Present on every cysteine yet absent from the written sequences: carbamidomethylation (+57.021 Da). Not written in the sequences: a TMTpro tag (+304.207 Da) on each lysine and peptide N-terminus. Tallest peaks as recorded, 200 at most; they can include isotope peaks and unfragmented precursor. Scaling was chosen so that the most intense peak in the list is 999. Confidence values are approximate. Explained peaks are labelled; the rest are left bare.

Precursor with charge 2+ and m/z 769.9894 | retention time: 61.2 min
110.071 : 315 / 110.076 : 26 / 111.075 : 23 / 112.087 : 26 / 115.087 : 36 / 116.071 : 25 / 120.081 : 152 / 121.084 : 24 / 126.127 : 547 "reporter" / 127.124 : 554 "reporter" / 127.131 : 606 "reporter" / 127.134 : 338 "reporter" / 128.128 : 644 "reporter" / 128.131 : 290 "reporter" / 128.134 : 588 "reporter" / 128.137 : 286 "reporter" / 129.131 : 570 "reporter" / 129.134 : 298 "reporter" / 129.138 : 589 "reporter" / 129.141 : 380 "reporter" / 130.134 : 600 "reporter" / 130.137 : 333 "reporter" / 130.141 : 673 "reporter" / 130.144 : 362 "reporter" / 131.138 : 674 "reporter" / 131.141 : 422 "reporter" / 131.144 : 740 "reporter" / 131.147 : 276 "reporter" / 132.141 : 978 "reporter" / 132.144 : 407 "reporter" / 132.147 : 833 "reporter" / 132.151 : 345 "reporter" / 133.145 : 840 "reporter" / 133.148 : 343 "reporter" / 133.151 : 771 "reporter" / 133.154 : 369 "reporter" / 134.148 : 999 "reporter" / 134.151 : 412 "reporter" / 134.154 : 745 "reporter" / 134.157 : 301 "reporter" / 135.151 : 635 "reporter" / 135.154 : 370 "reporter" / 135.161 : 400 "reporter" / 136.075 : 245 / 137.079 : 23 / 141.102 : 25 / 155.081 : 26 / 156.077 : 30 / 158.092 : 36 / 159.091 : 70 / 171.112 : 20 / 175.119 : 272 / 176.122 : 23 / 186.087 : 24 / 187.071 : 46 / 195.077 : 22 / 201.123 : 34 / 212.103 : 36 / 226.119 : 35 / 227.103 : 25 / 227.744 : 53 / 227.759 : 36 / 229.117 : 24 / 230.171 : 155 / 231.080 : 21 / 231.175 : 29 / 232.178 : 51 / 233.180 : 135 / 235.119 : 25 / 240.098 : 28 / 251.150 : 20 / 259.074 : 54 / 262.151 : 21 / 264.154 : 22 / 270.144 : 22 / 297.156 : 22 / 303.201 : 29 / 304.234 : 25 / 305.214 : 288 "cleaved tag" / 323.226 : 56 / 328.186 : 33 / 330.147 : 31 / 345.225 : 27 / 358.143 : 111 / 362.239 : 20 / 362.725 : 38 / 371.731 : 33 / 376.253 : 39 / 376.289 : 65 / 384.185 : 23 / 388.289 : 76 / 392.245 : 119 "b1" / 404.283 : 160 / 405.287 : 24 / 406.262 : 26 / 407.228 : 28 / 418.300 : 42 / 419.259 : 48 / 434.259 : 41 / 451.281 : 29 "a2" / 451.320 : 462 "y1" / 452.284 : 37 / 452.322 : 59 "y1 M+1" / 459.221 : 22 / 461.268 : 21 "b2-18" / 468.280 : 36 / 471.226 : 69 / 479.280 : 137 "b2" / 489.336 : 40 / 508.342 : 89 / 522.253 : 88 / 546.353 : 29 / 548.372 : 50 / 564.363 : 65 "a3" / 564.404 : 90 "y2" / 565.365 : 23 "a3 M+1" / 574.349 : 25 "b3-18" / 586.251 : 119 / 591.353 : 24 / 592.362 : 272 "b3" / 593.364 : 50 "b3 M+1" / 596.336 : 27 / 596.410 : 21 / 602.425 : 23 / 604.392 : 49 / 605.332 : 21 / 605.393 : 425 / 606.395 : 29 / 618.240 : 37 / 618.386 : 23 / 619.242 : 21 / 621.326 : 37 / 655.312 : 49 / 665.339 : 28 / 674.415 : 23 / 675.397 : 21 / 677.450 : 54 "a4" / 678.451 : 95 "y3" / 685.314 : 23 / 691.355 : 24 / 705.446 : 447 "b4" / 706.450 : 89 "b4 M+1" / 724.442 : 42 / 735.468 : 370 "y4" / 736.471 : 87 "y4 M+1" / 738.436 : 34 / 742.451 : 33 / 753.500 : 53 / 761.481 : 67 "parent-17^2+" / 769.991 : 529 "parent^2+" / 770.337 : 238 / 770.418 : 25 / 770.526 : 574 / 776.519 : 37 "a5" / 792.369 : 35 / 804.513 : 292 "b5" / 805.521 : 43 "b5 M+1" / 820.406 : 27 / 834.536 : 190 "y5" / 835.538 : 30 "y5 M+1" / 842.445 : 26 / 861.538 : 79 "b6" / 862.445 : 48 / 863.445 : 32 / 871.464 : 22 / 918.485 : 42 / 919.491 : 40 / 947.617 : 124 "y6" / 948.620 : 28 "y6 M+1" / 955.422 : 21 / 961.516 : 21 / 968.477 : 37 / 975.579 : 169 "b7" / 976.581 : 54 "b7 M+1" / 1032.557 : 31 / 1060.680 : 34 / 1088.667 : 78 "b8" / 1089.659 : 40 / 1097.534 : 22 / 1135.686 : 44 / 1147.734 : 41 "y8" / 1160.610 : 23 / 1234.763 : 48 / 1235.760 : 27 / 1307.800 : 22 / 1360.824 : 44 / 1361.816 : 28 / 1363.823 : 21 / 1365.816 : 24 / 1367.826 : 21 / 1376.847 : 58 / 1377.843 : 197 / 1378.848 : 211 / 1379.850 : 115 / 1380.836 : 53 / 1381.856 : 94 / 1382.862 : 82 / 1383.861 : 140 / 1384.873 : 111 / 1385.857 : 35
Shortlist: {"SSLLVGNLK": "99%"}
Modified residues: only the fixed ones; Elemental formula: C57[13C]14H125N13[15N]4O19; Precursor mass error: -3.0 ppm; Bonds covered: 8 of 8; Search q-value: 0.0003; From protein: Polyhomeotic-like protein 2 (PHC2, Q8IXK0); Neutral mass: 1537.964 Da

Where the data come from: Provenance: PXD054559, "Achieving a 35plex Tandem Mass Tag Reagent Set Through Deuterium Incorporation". The sample was obtained from Homo sapiens. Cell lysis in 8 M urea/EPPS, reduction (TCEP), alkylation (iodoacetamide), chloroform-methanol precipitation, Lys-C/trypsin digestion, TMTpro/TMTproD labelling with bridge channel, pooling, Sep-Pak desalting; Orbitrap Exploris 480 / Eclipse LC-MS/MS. Sample conditions: material: cells. The protein sample was treated with trypsin for digestion. Fragmentation: HCD.